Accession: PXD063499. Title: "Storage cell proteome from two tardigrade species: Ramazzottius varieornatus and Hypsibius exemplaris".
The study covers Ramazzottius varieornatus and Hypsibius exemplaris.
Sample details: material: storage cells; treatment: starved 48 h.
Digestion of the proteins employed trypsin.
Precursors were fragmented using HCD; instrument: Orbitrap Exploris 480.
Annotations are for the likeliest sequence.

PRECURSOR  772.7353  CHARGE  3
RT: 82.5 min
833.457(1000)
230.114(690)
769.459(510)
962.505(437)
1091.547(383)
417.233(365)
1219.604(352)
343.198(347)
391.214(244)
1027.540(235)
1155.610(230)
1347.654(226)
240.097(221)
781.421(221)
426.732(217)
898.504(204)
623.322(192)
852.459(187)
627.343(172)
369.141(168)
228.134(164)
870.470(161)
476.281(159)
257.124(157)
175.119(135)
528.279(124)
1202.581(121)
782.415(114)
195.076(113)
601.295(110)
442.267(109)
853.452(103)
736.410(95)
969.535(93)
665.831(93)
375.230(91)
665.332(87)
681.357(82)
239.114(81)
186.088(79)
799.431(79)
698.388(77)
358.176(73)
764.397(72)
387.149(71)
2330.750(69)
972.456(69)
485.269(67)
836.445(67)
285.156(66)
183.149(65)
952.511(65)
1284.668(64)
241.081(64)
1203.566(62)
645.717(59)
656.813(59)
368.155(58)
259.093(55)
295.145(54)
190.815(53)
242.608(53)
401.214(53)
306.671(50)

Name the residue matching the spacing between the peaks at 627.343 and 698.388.
The gap is 71.045, which matches alanine (A), residue mass 71.037.

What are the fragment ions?
175.119: y1+ +R, 375.230: y3+ +SL, 476.281: y4+ +T, 623.322: y5+ +M[Oxidation], 736.410: y6+ +I, 833.457: y7+ +P, 417.233: y7++, 962.505: y8+ +E, 1091.547: y9+ +E, 1219.604: y10+ +Q, 1347.654: y11+ +Q, 230.114: b2+ +TQ, 343.198: b3+ +L, 442.267: b4+ +V, 627.343: b6+ +NA, 698.388: b7+ +A, 799.431: b8+ +T, 870.470: b9+ +A, 969.535: b10+ +V, 769.459: y7-CH4SO+, 898.504: y8-CH4SO+, 1027.540: y9-CH4SO+, 1155.610: y10-CH4SO+, 1202.581: y10-NH3+, 601.295: y10-H2O++, 665.332: y11-H2O++, 665.831: y11-NH3++, 681.357: b7-NH3+, 781.421: b8-H2O+, 782.415: b8-NH3+, 852.459: b9-H2O+, 853.452: b9-NH3+, 952.511: b10-NH3+, 186.088: int. NA, 228.134: int. VQ, 241.081: int. EE-H2O, 257.124: int. QQ, 259.093: int. EE, 285.156: int. VNA, 369.141: int. QEE-H2O, 387.149: int. QEE

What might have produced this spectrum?
TQLVNAATAVQQEEPIM[Oxidation]TSLR 99%

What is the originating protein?
Uncharacterized protein (RvY_00459, A0A1D1UCU9, Ramazzottius varieornatus), residues 549 to 569.